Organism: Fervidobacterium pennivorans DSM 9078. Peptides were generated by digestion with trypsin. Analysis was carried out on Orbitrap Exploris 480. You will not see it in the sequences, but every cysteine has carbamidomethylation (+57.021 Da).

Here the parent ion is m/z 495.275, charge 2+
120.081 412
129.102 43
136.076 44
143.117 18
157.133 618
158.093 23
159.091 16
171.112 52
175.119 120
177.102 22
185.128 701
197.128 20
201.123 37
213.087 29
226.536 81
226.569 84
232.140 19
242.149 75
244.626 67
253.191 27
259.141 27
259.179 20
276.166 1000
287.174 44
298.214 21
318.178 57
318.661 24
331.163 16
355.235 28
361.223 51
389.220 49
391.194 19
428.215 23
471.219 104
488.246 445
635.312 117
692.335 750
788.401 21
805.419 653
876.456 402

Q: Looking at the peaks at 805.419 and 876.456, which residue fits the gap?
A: The gap is 71.037, which matches alanine (A), residue mass 71.037.

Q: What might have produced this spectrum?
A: IALGFPDTR
Probability correct: 0.99
Also possible: none

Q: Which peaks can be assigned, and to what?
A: y2 = 276.17, y6 = 692.34, b2 = 185.13, y7 = 805.42, a2 = 157.13, y4 = 488.25, imm. F = 120.08, y8 = 876.46, y1 = 175.12, y5 = 635.31, y4-17 = 471.22, int(ALG) = 242.15, y4^2+ = 244.63, int(LGF) = 318.18, int(LG) = 171.11, int(ALGF) = 389.22, int(PD) = 213.09, b4 = 355.24, y2-17 = 259.14, y1-17 = 158.09, b3 = 298.21, y3 = 391.19, int(LG-28) = 143.12

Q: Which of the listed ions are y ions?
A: y1, y2, y3, y4, y5, y6, y7 and y8.